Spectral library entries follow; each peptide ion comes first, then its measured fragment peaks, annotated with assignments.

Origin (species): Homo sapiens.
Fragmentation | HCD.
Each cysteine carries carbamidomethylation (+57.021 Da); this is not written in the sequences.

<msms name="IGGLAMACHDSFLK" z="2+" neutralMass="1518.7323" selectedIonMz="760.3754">
<moz>110.07 120.08 129.10 130.09 143.12 147.11 171.11 175.09 200.14 228.14 242.15 253.09 254.15 260.20 271.18 298.10 299.17 313.22 367.24 384.26 413.13 484.16 487.20 494.30 600.28 609.33 615.20 686.24 700.25 702.24 718.26 746.39 773.27 831.35 849.31 906.42 920.34 977.46 1108.50 1179.53</moz>
<rel>14.8 10.5 18.2 19.1 19.6 24.5 31.2 6.7 13.2 100.0 8.4 11.4 6.9 14.0 11.9 6.4 37.4 32.9 6.5 6.6 9.6 9.4 5.7 14.3 6.1 13.3 9.5 9.4 5.8 5.6 7.9 18.1 6.7 6.2 6.6 16.2 7.0 24.7 16.2 14.6</rel>
<ion>"imm H" "imm F" "y1-H2O" "y1-NH3" "a2" "y1" "b2" "" "a3" "b3" "internal GLA" "internal HD" "" "y2" "" "internal CH" "internal GGLA" "" "" "" "internal CHD" "internal ACHD" "internal HDSF" "y4" "" "y5" "" "" "" "" "" "y6" "" "" "" "y7" "" "y8" "y9" "y10"</ion>
</msms>
Estimated confidence: 99%

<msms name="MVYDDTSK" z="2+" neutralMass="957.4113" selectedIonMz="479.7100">
<moz>110.07 120.08 129.10 130.09 136.08 147.11 153.10 158.10 173.13 175.12 185.17 201.11 201.12 203.12 216.14 231.12 234.15 235.14 255.15 279.10 335.19 343.21 343.67 394.13 450.22 454.98 458.24 477.16 531.29 564.20 565.25 589.28 630.36 686.33 710.30 728.31 746.37 757.37 759.40 827.38</moz>
<rel>3.7 8.5 15.8 3.4 22.7 7.3 6.2 55.5 62.8 15.2 2.9 6.0 34.9 100.0 3.5 14.2 16.7 3.1 3.5 6.5 27.4 24.1 18.6 7.1 20.8 2.8 16.6 2.8 6.9 3.1 15.6 17.3 3.2 35.1 3.3 73.0 6.1 9.7 13.4 20.7</rel>
<ion>"" "" "y1-H2O" "y1-NH3" "imm Y" "y1" "" "" "" "" "" "" "" "a2" "y2-H2O" "b2" "y2" "" "" "internal YD" "y3" "" "" "internal YDD" "y4" "" "" "" "" "" "y5" "" "" "" "y6-H2O" "y6" "" "" "" "y7"</ion>
</msms>
Estimated confidence: 90%

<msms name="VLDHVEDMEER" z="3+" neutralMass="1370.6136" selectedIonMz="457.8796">
<moz>110.07 156.08 158.09 175.12 185.17 209.14 213.16 225.10 235.08 236.07 237.13 253.09 304.16 329.19 348.17 352.16 366.18 415.20 433.20 437.25 465.25 481.20 513.72 522.72 562.72 564.24 571.23 580.24 594.29 596.23 597.27 627.78 636.78 679.27 709.32 790.30 808.31 889.38 907.38 1044.44</moz>
<rel>25.8 8.1 5.8 27.9 42.2 11.7 8.2 10.7 8.5 9.6 15.7 75.4 52.0 6.9 17.2 19.8 45.7 6.0 32.1 15.0 21.6 14.5 6.9 71.6 5.0 43.4 16.7 46.6 8.7 9.8 6.1 24.9 55.8 46.9 10.8 12.0 100.0 5.1 89.5 5.4</rel>
<ion>"imm H" "" "y1-NH3" "y1" "a2" "internal HV-CO" "b2" "internal DH-CO" "" "" "internal HV" "internal DH" "y2" "" "" "internal DHV" "internal LDH" "y3-H2O" "y3" "a4" "b4" "internal DHVE" "y8-H2O^2" "y8^2" "" "y4" "y9-H2O^2" "y9^2" "" "" "" "y10-H2O^2" "y10^2" "y5" "" "y6-H2O" "y6" "y7-H2O" "y7" "y8"</ion>
</msms>
Estimated confidence: 99%

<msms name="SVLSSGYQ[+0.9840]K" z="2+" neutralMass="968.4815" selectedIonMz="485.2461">
<moz>114.09 129.10 130.09 136.08 147.11 159.11 173.13 185.17 187.11 193.10 201.12 221.09 240.13 255.17 257.16 258.14 274.19 275.17 276.15 293.11 300.19 308.13 350.13 367.16 395.16 439.22 480.25 495.26 496.24 506.19 524.20 582.29 583.27 652.30 669.32 670.31 764.40 765.38 782.40 783.39</moz>
<rel>7.0 4.4 1.4 5.7 2.7 100.0 2.2 1.4 27.6 1.8 3.4 1.5 3.0 2.0 1.3 7.3 2.7 1.8 5.1 1.8 2.5 2.4 1.3 4.5 2.9 2.4 2.1 1.7 4.0 1.3 1.7 4.6 13.0 2.1 9.2 27.7 1.4 4.5 11.5 39.6</rel>
<ion>"" "y1-H2O" "y1-NH3" "imm Y" "y1" "a2" "internal LS-CO" "" "b2" "internal GY-CO" "internal LS" "internal GY" "" "" "" "y2-H2O" "" "" "y2" "internal YQ[+0.9840]" "b3" "internal SGY" "internal GYQ[+0.9840]" "" "internal SSGY" "y3" "" "" "y4" "" "" "" "y5" "y6-H2O" "" "y6" "" "y7-H2O" "" "y7"</ion>
</msms>
Estimated confidence: 99%

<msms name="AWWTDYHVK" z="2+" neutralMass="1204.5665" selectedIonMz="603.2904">
<moz>110.07 123.09 130.07 130.12 132.08 139.32 142.77 146.22 147.11 159.09 187.09 206.14 218.62 230.13 237.13 239.39 248.10 249.18 258.12 301.13 383.24 400.20 466.22 508.28 517.20 527.70 546.30 661.33 703.28 755.56 762.37 780.88 802.36 948.45 1071.95</moz>
<rel>15.9 4.1 13.9 3.9 47.9 4.5 4.7 4.4 4.4 90.4 100.0 5.4 5.1 77.8 7.2 6.1 6.7 6.8 49.7 10.1 8.8 9.9 10.8 8.0 13.6 6.8 27.9 13.3 15.4 7.6 72.3 8.8 16.1 87.2 9.1</rel>
<ion>"imm H" "" "" "" "" "" "" "" "y1" "imm W" "" "" "" "a2" "internal HV" "" "" "" "b2" "internal YH" "y3" "internal YHV" "y7-NH3^2" "" "internal TDYH" "" "y4" "y5" "" "" "y6" "" "" "y7" ""</ion>
</msms>
Estimated confidence: 99%

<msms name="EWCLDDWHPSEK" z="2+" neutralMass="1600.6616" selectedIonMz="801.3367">
<moz>129.10 130.07 133.04 147.11 157.06 159.09 246.13 258.14 270.12 284.16 288.13 298.12 316.13 329.09 363.19 389.15 442.23 458.15 460.24 476.16 504.17 554.20 579.29 597.30 639.29 643.78 662.35 667.28 783.38 792.34 792.83 827.31 898.40 1013.43 1044.59 1045.57 1100.64 1101.56 1126.51 1286.54</moz>
<rel>7.1 12.9 26.2 10.0 20.5 7.2 11.5 9.0 14.0 7.2 28.2 21.9 12.4 13.4 11.3 7.7 10.1 36.4 100.0 12.4 7.8 7.8 8.7 15.7 7.5 12.9 11.7 8.5 22.3 13.5 6.9 13.9 17.2 38.5 12.6 7.7 8.8 16.3 33.5 41.4</rel>
<ion>"y1-H2O" "" "imm C(cam)" "y1" "" "imm W" "" "y2-H2O" "" "" "a2" "b2-H2O" "b2" "" "y3" "internal CLD" "y4-H2O" "b3-H2O" "y4" "b3" "internal CLDD" "internal DDWH" "y5-H2O" "y5" "" "y10^2" "" "" "y6" "p-H2O^2" "p-NH3^2" "" "y7" "y8" "" "" "" "" "y9" "y10"</ion>
</msms>
Estimated confidence: 99%